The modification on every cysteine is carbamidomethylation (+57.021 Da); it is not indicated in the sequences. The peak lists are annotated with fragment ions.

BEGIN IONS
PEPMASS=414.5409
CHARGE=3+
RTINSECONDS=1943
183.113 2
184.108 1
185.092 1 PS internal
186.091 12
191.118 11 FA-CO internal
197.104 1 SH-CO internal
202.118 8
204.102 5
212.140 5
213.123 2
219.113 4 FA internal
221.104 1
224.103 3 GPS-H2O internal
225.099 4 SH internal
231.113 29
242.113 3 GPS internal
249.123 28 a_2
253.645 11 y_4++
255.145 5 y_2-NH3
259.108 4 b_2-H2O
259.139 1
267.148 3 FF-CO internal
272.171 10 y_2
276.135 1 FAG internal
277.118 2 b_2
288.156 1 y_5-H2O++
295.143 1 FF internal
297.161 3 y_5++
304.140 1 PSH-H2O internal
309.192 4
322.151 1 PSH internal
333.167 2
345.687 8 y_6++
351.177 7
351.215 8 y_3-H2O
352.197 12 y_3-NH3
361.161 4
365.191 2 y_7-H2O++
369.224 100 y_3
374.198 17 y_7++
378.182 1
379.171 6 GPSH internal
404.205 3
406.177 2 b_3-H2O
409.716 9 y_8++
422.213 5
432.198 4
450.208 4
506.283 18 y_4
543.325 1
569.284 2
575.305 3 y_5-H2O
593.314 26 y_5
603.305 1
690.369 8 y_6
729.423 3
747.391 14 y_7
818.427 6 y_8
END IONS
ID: EFFAGPSHPPR
Estimated confidence: 99%
Also possible: -
Modifications: none
Calculated mass: 1240.5989 Da
Matched intensity: 76%
Protein: Flagellum targeting protein kharon1 (LMXM_36_5850, E9AU20)
Organism: Leishmania mexicana
Precursor neutral mass: 1240.601 Da
Order not fixed by the main ion series: E1-F2, P10-R11

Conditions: Species: Leishmania mexicana MHOM/GT/2001/U1103. Sample details: strain: MHOM/GT/2001/U1103 Cas9 T7; material: flagellar skeletons (axonemes) of promastigotes; genotype: parental (Cas9 T7); extract: detergent- and salt-insoluble flagellar skeleton fraction. Enzymatic digestion was performed using trypsin. Precursors were fragmented using HCD; instrument: Q Exactive.